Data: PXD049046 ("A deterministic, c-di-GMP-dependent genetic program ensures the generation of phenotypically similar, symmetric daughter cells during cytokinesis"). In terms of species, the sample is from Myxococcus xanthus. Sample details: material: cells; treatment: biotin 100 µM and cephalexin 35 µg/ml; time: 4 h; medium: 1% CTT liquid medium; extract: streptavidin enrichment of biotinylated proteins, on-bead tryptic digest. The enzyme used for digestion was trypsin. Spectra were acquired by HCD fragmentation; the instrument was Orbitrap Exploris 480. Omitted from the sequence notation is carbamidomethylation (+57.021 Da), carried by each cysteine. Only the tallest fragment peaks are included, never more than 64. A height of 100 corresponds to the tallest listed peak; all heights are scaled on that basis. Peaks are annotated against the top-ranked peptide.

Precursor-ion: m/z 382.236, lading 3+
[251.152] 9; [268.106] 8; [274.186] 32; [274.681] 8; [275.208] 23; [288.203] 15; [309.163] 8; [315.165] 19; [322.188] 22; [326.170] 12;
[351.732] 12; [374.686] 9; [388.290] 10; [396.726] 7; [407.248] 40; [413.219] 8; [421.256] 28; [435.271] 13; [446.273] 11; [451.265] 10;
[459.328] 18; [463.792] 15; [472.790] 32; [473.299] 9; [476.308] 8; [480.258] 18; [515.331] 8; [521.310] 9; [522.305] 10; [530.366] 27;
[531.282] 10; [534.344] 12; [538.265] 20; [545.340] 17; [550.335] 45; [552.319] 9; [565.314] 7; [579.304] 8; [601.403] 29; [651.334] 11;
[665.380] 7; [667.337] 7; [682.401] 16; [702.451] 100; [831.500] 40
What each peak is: 275.21 y(2)+ +KK | 388.29 y(3)+ +I | 459.33 y(4)+ +A | 530.37 y(5)+ +A | 601.40 y(6)+ +A | 702.45 y(7)+ +T | 351.73 y(7)++ | 831.50 y(8)+ +E | 472.79 y(9)++ +L | 407.25 y(8)-H2O++ | 463.79 y(9)-H2O++ | 315.17 int TAAA
Match: SILETAAAIKK 0.99
PTMs: none | Molecular formula: C51H93N13O16 | Matched intensity: 46% | Bond coverage: 8 of 10 | Species: Myxococcus xanthus | Neutral mass: 1143.686 Da | Residues whose order the peaks leave open: S1-I2